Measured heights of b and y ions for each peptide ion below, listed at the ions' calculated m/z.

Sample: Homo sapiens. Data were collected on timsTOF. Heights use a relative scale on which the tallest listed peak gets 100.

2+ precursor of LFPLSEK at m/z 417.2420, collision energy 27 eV
261.160 61 b2
358.213 39 b3
363.187 27 y3
471.297 75 b4
476.271 100 y4
558.329 38 b5
573.324 47 y5
687.371 17 b6
720.393 31 y6

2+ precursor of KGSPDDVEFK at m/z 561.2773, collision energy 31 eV
273.156 46 b3
294.181 31 y2
370.208 24 b4
423.224 21 y3
485.235 17 b5
522.292 37 y4
600.262 34 b6
637.319 24 y5
699.331 13 b7
752.346 29 y6
828.373 33 b8
849.399 24 y7
936.431 26 y8
975.442 18 b9
993.452 100 y9

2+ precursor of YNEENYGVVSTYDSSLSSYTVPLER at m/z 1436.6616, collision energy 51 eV
514.298 100 y4
714.414 50 y6
964.510 30 y8
969.395 55 b8
1068.463 36 b9
1251.658 66 y11

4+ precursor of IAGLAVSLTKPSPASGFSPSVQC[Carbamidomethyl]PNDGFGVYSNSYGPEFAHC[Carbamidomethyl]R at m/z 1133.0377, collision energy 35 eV
355.234 43 b4
426.271 64 b5
472.209 47 y3
525.340 35 b6
618.372 100 b13(2+)
725.456 31 b8
725.917 46 b16(2+)
826.503 37 b9
842.967 71 b18(2+)
954.598 45 b10
984.544 23 b21(2+)
1128.588 44 b23(2+)
1136.494 28 y9
1137.487 68 y20(2+)
1217.502 100 y21(2+)
1281.532 66 y22(2+)
1374.582 24 y24(2+)
1423.108 46 y25(2+)
1424.601 77 y12
1466.624 53 y26(2+)
1684.927 21 b18

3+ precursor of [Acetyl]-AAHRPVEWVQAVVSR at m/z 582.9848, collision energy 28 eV
262.151 54 y2
402.212 83 b7(2+)
460.288 40 y4
472.769 61 y8(2+)
495.251 49 b8(2+)
531.325 69 y5
544.785 68 b9(2+)
608.815 100 b10(2+)
659.383 61 y6
674.373 43 b6
758.452 27 y7
803.416 40 b7
944.531 38 y8
989.495 41 b8
1073.574 38 y9
1088.564 62 b9

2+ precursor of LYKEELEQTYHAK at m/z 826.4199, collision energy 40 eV
355.209 69 y3
405.250 27 b3
518.272 24 y4
534.292 79 b4
619.320 82 y5
663.335 32 b5
747.378 22 y6
776.419 57 b6
876.421 100 y7
905.461 35 b7
989.505 48 y8
1033.520 32 b8
1118.548 51 y9
1134.568 29 b9
1247.590 33 y10
1297.631 21 b10
1375.685 43 y11
1434.690 11 b11
1538.749 12 y12

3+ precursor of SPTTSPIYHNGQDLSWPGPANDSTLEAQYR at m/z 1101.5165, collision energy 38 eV
474.219 20 b5
537.278 44 y4
666.321 33 y5
684.356 54 b7
699.818 86 b13(2+)
759.863 89 y14(2+)
799.876 56 b15(2+)
852.902 48 y15(2+)
880.452 32 y7
892.916 100 b16(2+)
896.418 33 y16(2+)
1053.998 36 b20(2+)
1098.521 30 b10
1103.014 36 y20(2+)
1111.019 78 b21(2+)
1168.533 83 b22(2+)
1398.628 27 b13
1421.666 41 y13
1511.713 79 b14

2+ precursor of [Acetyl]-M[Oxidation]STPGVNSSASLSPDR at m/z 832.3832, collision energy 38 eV
290.146 47 y2
378.133 58 b3
832.351 99 b8
832.416 100 y8
1286.634 68 y13

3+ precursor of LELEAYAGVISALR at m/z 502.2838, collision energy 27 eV
243.134 100 b2
510.795 96 y10(2+)
631.859 57 y12(2+)
696.380 58 y13(2+)
847.420 50 b8
1020.584 26 y10

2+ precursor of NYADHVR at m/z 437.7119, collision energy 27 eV
278.114 46 b2
349.151 47 b3
411.246 85 y3
526.273 30 y4
597.310 100 y5
601.237 18 b5
760.374 23 y6